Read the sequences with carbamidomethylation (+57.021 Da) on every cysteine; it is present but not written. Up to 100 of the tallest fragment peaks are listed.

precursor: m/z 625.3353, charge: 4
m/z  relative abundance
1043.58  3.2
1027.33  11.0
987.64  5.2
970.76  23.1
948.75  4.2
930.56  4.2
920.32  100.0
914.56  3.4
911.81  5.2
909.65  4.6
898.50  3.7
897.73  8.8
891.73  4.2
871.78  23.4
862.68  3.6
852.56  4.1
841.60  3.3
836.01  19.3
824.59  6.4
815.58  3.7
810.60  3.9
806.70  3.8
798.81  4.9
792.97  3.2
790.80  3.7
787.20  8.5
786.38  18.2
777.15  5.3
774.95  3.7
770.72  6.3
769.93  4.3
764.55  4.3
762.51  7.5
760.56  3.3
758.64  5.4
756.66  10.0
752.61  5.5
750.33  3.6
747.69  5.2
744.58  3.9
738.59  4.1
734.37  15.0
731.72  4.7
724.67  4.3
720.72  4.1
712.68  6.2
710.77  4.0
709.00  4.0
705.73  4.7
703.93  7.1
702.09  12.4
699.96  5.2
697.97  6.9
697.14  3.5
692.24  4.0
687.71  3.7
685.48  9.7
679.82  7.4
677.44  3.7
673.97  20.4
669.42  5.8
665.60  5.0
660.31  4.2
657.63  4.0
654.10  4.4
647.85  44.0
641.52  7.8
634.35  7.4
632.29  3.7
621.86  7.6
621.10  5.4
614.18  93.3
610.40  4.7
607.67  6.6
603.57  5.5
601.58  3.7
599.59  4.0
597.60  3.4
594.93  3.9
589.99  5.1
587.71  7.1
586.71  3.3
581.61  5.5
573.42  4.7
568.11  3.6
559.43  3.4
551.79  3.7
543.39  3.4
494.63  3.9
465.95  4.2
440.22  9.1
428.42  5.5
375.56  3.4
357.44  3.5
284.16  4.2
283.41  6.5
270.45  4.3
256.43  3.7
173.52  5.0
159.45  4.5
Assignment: ATDSALTPAVSIREVGPAGATKTER (confidence 99%)
Modifications: none
Molecular formula: C105H180N32O38
Calculated monoisotopic mass: 2497.3136 Da
Precursor mass error: -0.6 ppm
Matched intensity: 38%
Cleavages seen: 11 of 24
Protein: Phosphorylase b kinase regulatory subunit (PHKA1, A0ABM5EWK5)
Neutral mass: 2497.312 Da
Order not shown by the fragments: A1-A5, S11-V15, P17-A18, T21-R25
Identified fragments: y5 634.35, y19^3+ 647.85, b7 660.31, y20^3+ 685.48, y14-NH3^2+ or y14-H2O^2+ 734.37, b15^2+ 756.66, y7 762.51, y15^2+ 786.38, y16^2+ 836.01, y17^2+ 871.78, b19^2+ 897.73, y18^2+ 920.32, y9 930.56, y19^2+ 970.76, y10 987.64, y20^2+ 1027.33

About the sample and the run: Sample organism: Pogona vitticeps. The protein sample was treated with trypsin for digestion. Data were collected on Orbitrap Fusion Lumos. Fragment m/z values are accurate only to about 0.5.